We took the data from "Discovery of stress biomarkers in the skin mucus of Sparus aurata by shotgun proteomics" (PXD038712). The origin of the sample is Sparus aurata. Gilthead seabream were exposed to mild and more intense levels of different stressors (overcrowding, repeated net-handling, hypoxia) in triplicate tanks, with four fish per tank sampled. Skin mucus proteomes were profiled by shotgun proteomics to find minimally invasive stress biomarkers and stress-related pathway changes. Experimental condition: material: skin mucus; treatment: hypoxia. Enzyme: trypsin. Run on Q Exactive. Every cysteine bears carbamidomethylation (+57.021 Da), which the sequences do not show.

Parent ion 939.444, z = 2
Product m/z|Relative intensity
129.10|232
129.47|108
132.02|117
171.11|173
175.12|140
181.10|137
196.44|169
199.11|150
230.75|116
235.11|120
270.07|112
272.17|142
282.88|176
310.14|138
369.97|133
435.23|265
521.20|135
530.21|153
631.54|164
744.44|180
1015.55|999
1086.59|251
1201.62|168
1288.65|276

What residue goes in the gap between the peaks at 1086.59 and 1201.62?
That is a gap of 115.03, so it matches aspartate (D) (residue mass 115.03).

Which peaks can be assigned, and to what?
1015.55 is y9, 1288.65 is y12, 435.23 is y3, 1086.59 is y10, 744.44 is y6, 171.11 is internal PT-CO, 1201.62 is y11, 530.21 is internal PTESD, 199.11 is internal PT, 272.17 is y2, 175.12 is y1, 181.10 is internal PT-H2O, 235.11 is a2

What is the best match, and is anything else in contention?
1. DFPTESDAPSSPVIYPR (0.90)

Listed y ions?
y1, y2, y3, y6, y9, y10, y11 and y12.

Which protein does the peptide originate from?
MHC class II alpha antigen (Spau-DAA, Q4U1B9), residues 105 to 121.